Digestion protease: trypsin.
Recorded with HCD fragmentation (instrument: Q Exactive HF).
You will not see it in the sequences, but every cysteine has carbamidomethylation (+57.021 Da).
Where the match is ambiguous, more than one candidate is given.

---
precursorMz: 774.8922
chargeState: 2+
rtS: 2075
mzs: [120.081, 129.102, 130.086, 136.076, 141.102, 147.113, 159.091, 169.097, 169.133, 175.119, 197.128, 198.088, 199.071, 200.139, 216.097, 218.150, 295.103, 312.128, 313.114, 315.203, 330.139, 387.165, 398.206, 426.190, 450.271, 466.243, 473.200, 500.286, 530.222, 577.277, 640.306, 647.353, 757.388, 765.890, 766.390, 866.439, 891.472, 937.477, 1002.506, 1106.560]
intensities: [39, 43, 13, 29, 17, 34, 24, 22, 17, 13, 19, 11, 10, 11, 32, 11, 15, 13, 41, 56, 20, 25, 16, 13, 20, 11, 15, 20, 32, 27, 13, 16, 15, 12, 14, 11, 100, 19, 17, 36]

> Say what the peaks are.
y1 +K = 147.11, y2 +A = 218.15, y3 +P = 315.20, y5 +GQ = 500.29, y6 +F = 647.35, y8 +PF = 891.47, y10 +SQ = 1106.56, b2 +QS = 216.10, b3 +N = 330.14, y1-H2O = 129.10, y1-NH3 = 130.09, y2-H2O = 200.14, y9-NH3 = 1002.51, b2-H2O = 198.09, b2-NH3 = 199.07, b3-H2O = 312.13, b3-NH3 = 313.11, b6-H2O = 640.31, p-H2O²⁺ = 765.89, PA-CO internal = 141.10, PA internal = 169.10, PFFGQ internal = 577.28, imm(F) = 120.08, p-H2O²⁺+i = 766.39

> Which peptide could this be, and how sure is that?
QSNLSQPFFGQPAK
Confidence: near certain, 99%
Next best: n/a

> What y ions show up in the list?
y1, y2, y3, y5, y6, y8 and y10.